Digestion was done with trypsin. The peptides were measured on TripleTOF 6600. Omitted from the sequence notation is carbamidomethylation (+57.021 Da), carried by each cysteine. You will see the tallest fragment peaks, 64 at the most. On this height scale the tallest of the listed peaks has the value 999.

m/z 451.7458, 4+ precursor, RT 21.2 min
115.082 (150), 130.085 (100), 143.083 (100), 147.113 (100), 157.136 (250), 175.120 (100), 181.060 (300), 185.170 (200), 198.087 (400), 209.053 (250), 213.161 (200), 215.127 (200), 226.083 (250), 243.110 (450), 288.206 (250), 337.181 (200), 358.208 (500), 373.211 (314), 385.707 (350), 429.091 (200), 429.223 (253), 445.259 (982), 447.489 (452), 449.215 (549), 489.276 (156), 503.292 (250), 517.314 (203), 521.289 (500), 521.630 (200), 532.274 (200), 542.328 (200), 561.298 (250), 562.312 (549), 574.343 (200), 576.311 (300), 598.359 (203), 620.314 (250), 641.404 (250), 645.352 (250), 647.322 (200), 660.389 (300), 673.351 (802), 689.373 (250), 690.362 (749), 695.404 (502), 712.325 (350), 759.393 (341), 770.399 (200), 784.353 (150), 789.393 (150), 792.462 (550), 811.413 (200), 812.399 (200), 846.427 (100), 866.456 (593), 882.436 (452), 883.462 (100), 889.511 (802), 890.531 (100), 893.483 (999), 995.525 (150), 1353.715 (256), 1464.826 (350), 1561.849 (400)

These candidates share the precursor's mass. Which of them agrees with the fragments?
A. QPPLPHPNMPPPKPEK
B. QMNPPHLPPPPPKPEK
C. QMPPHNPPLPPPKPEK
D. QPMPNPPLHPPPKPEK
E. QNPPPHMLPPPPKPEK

Choose E, QNPPPHMLPPPPKPEK.

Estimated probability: 99%
Fragment assignments: 130.085 = y1-NH3; 147.113 = y1; 226.083 = b2-NH3; 243.110 = b2; 373.211 = y3; 429.223 = int PPPH; 445.259 = y8++; 447.489 = p-NH3++++; 449.215 = b8-H2O++; 517.314 = int PPPPK; 521.289 = y14+++; 598.359 = y5; 673.351 = int PPPHML; 695.404 = y6; 784.353 = b7-H2O; 792.462 = y7; 889.511 = y8; 1464.826 = y13; 1561.849 = y14